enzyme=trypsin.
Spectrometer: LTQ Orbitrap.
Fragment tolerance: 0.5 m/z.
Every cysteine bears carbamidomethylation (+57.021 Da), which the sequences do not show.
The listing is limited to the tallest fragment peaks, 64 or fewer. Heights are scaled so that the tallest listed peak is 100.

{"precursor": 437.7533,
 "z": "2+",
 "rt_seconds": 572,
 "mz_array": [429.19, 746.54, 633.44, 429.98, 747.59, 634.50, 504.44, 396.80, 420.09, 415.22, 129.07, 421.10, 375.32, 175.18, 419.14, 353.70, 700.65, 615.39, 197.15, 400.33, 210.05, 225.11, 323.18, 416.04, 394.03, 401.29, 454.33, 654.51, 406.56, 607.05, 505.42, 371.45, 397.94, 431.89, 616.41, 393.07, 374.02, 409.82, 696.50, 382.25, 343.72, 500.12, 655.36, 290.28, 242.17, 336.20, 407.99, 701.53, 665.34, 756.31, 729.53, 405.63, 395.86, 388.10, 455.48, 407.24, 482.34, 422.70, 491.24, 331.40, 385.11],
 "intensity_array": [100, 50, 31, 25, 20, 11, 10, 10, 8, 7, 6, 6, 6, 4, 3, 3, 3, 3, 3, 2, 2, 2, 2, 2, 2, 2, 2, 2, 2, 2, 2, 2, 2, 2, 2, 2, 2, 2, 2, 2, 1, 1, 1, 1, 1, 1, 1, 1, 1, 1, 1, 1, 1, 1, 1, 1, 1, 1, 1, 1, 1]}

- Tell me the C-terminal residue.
  It is arginine (R).

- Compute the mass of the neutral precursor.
  From (m/z − 1.00728) × 2 we get 873.492 Da.

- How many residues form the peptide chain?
  A total of 7 residues.

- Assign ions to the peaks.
  y1 at 175.18; y3 at 375.32; y4 at 504.44; y5 at 633.44; y6 at 746.54; y5-H2O at 615.39; precursor-H2O^2 at 429.19; y4 isotope at 505.42; y5 isotope at 634.50; y6 isotope at 747.59

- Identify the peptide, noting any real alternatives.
  KLEETVR
Match confidence: firm, 98%
Lower-ranked matches: -

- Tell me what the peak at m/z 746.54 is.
  Identity of m/z 746.54: y6 - the last 6 residues (LEETVR), charge 1+.

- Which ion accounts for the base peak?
  The identity of the m/z 429.19 peak is precursor-H2O^2: the whole peptide after loss of water.